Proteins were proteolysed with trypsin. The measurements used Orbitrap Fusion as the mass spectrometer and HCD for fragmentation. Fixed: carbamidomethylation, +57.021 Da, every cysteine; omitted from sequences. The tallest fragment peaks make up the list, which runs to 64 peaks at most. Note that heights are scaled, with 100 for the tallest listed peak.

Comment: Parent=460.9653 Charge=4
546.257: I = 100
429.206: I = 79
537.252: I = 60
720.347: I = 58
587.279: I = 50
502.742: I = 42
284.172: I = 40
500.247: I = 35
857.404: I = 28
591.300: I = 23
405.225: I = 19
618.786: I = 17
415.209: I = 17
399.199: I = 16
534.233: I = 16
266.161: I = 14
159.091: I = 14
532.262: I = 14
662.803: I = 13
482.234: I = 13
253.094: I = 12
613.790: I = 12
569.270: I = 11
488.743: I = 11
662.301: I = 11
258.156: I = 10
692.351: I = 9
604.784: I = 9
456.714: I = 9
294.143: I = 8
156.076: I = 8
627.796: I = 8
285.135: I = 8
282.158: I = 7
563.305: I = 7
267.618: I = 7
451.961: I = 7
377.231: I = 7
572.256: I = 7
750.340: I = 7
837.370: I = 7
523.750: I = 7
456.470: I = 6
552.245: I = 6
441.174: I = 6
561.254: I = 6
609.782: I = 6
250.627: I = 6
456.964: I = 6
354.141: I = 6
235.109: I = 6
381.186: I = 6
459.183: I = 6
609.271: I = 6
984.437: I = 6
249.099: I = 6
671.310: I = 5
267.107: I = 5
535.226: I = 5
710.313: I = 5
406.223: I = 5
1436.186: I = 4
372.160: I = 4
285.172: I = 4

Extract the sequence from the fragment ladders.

At charge 4+, a precursor m/z of 460.9653 gives a neutral mass of 1839.832 Da.

Reading the y ions from the C-terminus, with water plus a proton (19.018) as the start:
y2 284.172: +265.154 = possibly H + K
y3 399.199: +115.027 = D
y4 500.247: +101.048 = T
y5 587.279: +87.032 = S
y6 750.340: +163.061 = Y
y7 837.370: +87.030 = S
y8 984.437: +147.067 = F
Subtracting the last y ion from MH+: 856.40 = a stretch that the mass alone does not identify

The b series goes from the N-terminus, and its starting value is a proton (1.007):
b2 258.156: +257.149 = possibly E + K, or R + T
b3 405.225: +147.069 = F
b4 591.300: +186.075 = W
b5 720.347: +129.047 = E
b6 857.404: +137.057 = H

Sequence with mass gaps: <257.149>FWEHFSYSTD<265.154>.

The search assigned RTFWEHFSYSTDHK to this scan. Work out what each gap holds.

257.149: RT, 257.149 by calculation
265.154: HK, 265.154 by calculation
Total: 1839.833 Da calculated, 1839.832 Da from the precursor.

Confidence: 99%
Annotated peaks: 284.172 is y2+, 399.199 is y3+, 500.247 is y4+, 250.627 is y4++, 587.279 is y5+, 294.143 is y5++, 750.340 is y6+, 837.370 is y7+, 984.437 is y8+, 561.254 is y9++, 258.156 is b2+, 405.225 is b3+, 591.300 is b4+, 720.347 is b5+, 857.404 is b6+, 429.206 is b6++, 502.742 is b7++, 546.257 is b8++, 671.310 is b10++, 266.161 is y2-H2O+, 381.186 is y3-H2O+, 482.234 is y4-H2O+, 569.270 is y5-H2O+, 285.135 is y5-H2O++, 552.245 is y9-H2O++, 537.252 is b8-H2O++, 618.786 is b9-H2O++, 662.301 is b10-H2O++, 377.231 is a3+, 563.305 is a4+, 692.351 is a5+, 456.714 is precursor-NH3++++, 235.109 is FS internal, 249.099 is EH-H2O internal, 253.094 is DH internal, 267.107 is EH internal, 354.141 is TDH internal, 441.174 is STDH internal, 535.226 is HFSY internal, 159.091 is immonium W, 456.964 is precursor-NH3++++ 13C, 662.803 is b10-H2O++ 13C